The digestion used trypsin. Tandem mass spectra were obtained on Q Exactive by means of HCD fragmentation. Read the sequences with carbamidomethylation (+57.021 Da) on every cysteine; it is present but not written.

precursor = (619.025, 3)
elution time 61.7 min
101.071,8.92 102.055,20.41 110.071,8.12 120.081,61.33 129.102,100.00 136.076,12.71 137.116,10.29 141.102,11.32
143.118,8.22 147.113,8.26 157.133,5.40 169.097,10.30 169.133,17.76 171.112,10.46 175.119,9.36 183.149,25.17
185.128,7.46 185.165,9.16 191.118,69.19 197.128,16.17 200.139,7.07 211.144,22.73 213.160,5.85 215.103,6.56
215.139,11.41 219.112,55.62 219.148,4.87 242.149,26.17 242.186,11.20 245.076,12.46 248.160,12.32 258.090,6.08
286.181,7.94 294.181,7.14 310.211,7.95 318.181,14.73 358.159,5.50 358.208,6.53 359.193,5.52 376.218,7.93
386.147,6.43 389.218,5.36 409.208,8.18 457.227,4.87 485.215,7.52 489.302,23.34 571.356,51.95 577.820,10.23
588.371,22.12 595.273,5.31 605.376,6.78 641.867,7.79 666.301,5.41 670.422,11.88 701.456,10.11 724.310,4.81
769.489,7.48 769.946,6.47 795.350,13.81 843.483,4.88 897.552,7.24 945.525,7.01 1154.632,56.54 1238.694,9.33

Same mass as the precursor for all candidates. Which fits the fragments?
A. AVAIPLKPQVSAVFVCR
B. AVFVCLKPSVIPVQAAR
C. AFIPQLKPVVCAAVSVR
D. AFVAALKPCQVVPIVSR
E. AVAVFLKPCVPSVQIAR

(D)

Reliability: confident, 99%
Peaks accounted for:
| m/z | ion |
|---|---|
| 191.12 | a2+ |
| 120.08 | immonium F |
| 1154.63 | y10+ |
| 219.11 | b2+ |
| 571.36 | y5+ |
| 242.15 | int. VAA |
| 318.18 | b3+ |
| 670.42 | y6+ |
| 577.82 | y10++ |
| 175.12 | y1+ |
| 101.07 | immonium Q |
| 310.21 | int. VPI |
| 286.18 | y5++ |
| 641.87 | y11++ |
| 485.22 | int. PCQV |
| 769.49 | y7+ |
| 897.55 | y8+ |
| 386.15 | int. PCQ |
| 389.22 | b4+ |